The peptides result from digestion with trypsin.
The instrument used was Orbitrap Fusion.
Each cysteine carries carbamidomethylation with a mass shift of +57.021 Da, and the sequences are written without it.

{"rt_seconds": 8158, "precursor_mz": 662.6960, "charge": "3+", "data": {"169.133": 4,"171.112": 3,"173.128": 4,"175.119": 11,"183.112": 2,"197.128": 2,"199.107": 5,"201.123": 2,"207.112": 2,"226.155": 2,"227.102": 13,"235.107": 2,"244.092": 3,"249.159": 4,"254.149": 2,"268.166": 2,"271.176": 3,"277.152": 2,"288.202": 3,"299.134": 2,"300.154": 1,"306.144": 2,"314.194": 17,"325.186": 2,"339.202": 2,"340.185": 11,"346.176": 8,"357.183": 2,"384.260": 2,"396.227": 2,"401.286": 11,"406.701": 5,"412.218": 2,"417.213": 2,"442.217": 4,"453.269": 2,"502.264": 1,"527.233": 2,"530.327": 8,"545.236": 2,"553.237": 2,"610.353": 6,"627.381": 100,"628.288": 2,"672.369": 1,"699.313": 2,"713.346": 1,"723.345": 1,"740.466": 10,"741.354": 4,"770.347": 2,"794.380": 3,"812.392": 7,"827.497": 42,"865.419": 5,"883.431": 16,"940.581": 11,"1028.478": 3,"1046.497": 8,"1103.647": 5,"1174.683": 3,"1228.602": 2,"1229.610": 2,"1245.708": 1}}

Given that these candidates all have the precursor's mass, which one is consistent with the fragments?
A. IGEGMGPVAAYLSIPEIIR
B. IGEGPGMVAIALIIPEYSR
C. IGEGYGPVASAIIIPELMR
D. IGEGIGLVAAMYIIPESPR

It's A: IGEGMGPVAAYLSIPEIIR. Tally of matched b and y ions: 19 for A, 8 for B, 4 for C and 4 for D.

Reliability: very strong, 99%
What each peak is:
internal PV-CO: 169.133
b2: 171.112
internal LS-CO: 173.128
y1: 175.119
internal LS-H2O: 183.112
internal PV: 197.128
internal PE-CO: 199.107
internal LS: 201.123
internal AY-CO: 207.112
internal PE: 227.102
internal AY: 235.107
internal GEG: 244.092
internal YL-CO: 249.159
internal GPV: 254.149
internal PVA: 268.166
y2-NH3: 271.176
internal YL: 277.152
y2: 288.202
b3: 300.154
internal AAY: 306.144
y5²⁺: 314.194
internal GPVA: 325.186
internal PVAA: 339.202
internal IPE: 340.185
y3-NH3: 384.260
y3: 401.286
internal IPEI: 453.269
internal PVAAY: 502.264
b6-H2O: 527.233
y4: 530.327
b6: 545.236
y5-NH3: 610.353
y5: 627.381
b8-H2O: 723.345
y6: 740.466
b8: 741.354
b9-H2O: 794.380
b9: 812.392
y7: 827.497
b10-H2O: 865.419
b10: 883.431
y8: 940.581
b11-H2O: 1028.478
b11: 1046.497
y9: 1103.647
y10: 1174.683
b13-H2O: 1228.602
b13-H2O+i: 1229.610
y11: 1245.708